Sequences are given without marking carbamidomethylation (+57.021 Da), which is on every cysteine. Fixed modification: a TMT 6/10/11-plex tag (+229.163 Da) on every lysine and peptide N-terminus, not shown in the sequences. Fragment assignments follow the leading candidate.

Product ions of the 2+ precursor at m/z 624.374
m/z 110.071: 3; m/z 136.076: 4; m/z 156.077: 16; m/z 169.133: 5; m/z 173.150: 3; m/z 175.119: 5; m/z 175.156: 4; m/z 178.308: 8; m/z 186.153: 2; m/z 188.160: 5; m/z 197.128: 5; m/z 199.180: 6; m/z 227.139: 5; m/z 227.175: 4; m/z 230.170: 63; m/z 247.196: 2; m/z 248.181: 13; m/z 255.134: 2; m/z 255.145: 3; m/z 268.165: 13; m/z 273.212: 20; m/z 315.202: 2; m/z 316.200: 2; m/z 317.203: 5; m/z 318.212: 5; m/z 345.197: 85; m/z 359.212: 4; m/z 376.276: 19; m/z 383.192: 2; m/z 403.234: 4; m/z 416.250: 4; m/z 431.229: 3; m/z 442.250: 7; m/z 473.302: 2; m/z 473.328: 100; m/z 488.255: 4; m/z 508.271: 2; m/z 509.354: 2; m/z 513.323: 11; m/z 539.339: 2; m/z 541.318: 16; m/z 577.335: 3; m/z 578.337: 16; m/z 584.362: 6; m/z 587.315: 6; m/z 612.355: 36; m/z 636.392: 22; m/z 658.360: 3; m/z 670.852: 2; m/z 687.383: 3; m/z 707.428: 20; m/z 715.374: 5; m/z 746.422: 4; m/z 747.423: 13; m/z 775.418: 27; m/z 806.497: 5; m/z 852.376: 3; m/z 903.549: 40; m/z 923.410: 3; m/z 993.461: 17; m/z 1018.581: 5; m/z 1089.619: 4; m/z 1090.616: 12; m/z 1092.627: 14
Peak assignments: 136.08 immonium Y, 169.13 internal PV-CO, 197.13 internal PV, 230.17 cleaved tag, 268.17 internal PVA, 317.20 a1, 345.20 b1, 376.28 y1, 431.23 internal PVAY, 442.25 b2, 473.33 y2, 513.32 a3, 541.32 b3, 584.36 a4, 612.36 b4, 636.39 y3, 707.43 y4, 747.42 a5, 775.42 b5, 806.50 y5, 903.55 y6
Putative peptide: DPVAYPK
Reliability: 99%
Mods: only the fixed ones; Share of listed intensity explained: 68%; Bond coverage: 6 of 6; From protein: Transmembrane 6 superfamily member 2 (Tm6sf2, Q8R1J1); Protein positions: 260-266; Taxon: Mus musculus; Measured neutral mass: 1246.733 Da; Residues the ladder does not order: none

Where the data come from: Source organism: Mus musculus. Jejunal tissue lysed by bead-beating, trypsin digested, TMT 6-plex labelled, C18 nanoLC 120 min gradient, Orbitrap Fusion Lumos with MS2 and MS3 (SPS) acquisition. Sample details: material: jejunal tissue. Proteolytic enzyme: trypsin. Fragment spectra were generated by HCD and measured on Orbitrap Fusion Lumos.